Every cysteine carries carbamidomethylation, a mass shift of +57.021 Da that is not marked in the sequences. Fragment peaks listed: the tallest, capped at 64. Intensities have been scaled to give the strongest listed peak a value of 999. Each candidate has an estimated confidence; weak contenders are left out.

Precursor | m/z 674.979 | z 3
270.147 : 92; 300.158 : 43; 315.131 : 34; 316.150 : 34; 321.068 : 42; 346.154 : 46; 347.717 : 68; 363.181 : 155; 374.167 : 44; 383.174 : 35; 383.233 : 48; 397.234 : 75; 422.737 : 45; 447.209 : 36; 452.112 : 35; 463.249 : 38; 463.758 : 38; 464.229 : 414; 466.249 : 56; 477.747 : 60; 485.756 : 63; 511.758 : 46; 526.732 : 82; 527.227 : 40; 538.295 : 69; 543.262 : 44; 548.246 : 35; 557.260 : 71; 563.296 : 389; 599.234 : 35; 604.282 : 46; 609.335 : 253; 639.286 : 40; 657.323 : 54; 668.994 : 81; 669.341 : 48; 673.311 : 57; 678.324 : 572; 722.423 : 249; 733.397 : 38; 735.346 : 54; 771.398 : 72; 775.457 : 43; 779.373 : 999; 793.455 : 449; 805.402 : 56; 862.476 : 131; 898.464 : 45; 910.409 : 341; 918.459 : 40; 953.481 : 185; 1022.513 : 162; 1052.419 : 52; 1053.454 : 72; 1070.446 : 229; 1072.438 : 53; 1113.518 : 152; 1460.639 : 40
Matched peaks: 363.181 is y3, 464.229 is y4, 563.296 is y5, 678.324 is y6, 779.373 is y7, 910.409 is y8, 1070.446 is y9, 538.295 is b5, 609.335 is b6, 722.423 is b7, 793.455 is b8, 397.234 is b8²⁺, 953.481 is b9, 1113.518 is b10, 557.260 is b10²⁺, 673.311 is b12²⁺, 1460.639 is b13, 346.154 is y3-NH3, 447.209 is y4-NH3, 1052.419 is y9-H2O, 270.147 is b3-H2O, 383.233 is b4-H2O, 775.457 is b8-H2O, 316.150 is TDV internal, 321.068 is CC internal, 452.112 is CCM internal
Suggested sequence: STVLHALACCMTDVTGMR, 99%
Mods: only the fixed ones; Chemical formula: C81H139N25O27S4; Backbone bonds with an ion: 11 of 17; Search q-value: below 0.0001; Stretches of unproven order: S1-H5, G16-R18

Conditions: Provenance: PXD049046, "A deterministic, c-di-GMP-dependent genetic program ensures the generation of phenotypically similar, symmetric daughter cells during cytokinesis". The analysed material came from Myxococcus xanthus. The sample: material: cells; treatment: biotin 100 µM and cephalexin 35 µg/ml; time: 4 h; medium: 1% CTT liquid medium; extract: streptavidin enrichment of biotinylated proteins, on-bead tryptic digest. The digesting enzyme was trypsin. Peptides were fragmented with HCD and the spectra were recorded on Orbitrap Exploris 480.